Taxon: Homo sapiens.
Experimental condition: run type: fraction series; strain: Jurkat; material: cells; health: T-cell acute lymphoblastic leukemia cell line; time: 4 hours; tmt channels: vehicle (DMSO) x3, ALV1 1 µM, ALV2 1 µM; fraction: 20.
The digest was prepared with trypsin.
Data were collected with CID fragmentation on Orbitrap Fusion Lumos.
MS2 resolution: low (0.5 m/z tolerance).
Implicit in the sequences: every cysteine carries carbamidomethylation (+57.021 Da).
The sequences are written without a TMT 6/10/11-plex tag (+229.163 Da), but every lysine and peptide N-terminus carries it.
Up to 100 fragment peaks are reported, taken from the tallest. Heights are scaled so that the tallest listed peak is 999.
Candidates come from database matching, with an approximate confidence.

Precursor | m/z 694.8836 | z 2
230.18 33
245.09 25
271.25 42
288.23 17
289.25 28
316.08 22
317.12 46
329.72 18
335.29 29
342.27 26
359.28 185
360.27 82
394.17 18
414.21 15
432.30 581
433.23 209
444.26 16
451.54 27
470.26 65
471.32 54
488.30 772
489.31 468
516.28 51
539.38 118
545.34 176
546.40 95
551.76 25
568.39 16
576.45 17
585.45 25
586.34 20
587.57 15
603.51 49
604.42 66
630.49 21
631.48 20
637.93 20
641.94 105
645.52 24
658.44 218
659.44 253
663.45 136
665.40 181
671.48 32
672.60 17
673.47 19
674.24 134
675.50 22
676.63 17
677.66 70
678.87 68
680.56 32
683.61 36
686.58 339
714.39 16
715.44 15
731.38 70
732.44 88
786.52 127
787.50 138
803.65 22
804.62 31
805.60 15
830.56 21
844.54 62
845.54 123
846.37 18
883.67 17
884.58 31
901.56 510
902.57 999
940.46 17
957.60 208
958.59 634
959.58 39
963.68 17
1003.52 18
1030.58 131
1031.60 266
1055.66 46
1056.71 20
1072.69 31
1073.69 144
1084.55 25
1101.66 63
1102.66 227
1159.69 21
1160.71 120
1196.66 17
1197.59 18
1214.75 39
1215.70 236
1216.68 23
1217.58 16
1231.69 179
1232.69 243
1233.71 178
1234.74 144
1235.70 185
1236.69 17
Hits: {"SDLIQDEALR": 0.99}
Molecular formula: C56[13C]4H102N15[15N]O21
Share of listed intensity explained: 34%
Bond coverage: 9 of 9
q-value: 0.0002
From protein: E3 SUMO-protein ligase NSE2 (NSMCE2, Q96MF7)
Residues: 223-232
Observed mass: 1387.753 Da
Residues the ladder does not order: none
Ion assignments: y4 at 488.30 | b2 at 432.30 | b6 at 901.56 | b4 at 658.44 | b2 iso1 at 433.23 | y8 at 957.60 | y3 at 359.28 | b3 at 545.34 | b7 at 1030.58 | b5 at 786.52 | y6 at 731.38 | b8 at 1101.66 | y7 at 844.54 | b1 at 317.12 | y9-17 at 1055.66 | y2-17 at 271.25 | b9 at 1214.75 | b6-17 at 884.58 | y9 at 1072.69 | a1 at 289.25 | y3-17 at 342.27 | b8-17 at 1084.55 | a4 at 630.49 | y9-17 iso1 at 1056.71 | y2 at 288.23